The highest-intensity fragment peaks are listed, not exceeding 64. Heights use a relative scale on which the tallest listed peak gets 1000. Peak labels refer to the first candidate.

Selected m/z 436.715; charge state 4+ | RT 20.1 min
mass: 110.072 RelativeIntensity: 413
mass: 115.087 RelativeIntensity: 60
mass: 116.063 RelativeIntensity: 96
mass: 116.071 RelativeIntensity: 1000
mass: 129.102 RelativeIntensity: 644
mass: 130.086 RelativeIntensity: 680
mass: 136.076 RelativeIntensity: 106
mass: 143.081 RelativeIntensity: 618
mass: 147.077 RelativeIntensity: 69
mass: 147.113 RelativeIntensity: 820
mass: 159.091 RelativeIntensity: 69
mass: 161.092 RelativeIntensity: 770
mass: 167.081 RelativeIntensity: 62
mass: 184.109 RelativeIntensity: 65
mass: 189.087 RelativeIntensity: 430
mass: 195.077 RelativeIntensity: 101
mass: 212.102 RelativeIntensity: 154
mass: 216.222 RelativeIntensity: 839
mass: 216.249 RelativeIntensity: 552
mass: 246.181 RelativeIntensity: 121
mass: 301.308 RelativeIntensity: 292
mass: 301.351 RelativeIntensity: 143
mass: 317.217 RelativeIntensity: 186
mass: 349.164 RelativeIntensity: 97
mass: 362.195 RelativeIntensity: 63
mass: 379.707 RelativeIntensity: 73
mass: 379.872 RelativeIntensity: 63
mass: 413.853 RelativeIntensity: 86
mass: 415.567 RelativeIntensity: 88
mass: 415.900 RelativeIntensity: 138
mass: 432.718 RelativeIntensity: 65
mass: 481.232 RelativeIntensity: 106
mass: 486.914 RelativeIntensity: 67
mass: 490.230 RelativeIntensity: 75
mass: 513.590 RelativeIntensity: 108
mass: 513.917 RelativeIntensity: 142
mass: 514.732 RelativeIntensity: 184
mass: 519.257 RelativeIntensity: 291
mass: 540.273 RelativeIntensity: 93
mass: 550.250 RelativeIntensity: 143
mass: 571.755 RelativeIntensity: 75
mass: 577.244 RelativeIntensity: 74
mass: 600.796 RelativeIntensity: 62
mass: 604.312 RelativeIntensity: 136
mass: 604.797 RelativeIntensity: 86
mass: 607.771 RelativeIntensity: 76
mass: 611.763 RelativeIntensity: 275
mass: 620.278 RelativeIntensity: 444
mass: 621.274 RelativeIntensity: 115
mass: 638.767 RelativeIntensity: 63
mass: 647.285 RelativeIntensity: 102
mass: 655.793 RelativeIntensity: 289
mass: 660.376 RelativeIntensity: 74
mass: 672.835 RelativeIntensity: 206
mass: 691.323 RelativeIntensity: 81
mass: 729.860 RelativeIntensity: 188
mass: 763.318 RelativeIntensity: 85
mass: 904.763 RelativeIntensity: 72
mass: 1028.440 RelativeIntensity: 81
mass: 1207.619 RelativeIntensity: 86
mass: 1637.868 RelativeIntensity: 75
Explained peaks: 147.113 y1; 246.181 y2; 317.217 y3; 540.273 y9++; 1207.619 y10; 604.312 y10++; 672.835 y11++; 729.860 y12++; 486.914 y12+++; 519.257 y13+++; 189.087 b2; 129.102 y1-H2O; 130.086 y1-NH3; 647.285 b6-H2O; 161.092 a2; 349.164 internal PNH; 110.072 imm. H; 136.076 imm. Y
Top candidate: STPNHQVDRNYDAVK
Probability: 0.99
Modified residues: none; Elemental formula: C73H114N24O26; Theoretical neutral mass: 1742.8336 Da; Intensity explained: 42%; Source protein: Epidermal growth factor receptor kinase substrate 8 (Eps8, Q08509); Species: Mus musculus; Measured neutral mass: 1742.831 Da

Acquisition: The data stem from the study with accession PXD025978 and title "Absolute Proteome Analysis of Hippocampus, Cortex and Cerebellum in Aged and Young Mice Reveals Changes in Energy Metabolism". Taxonomy: Mus musculus. Experimental condition: strain: C57BL/10J; extract: SDS lysate, MED FASP LysC and trypsin digest. Proteins were cut into peptides with trypsin. The spectra come from Q Exactive HF, and fragmentation was by HCD.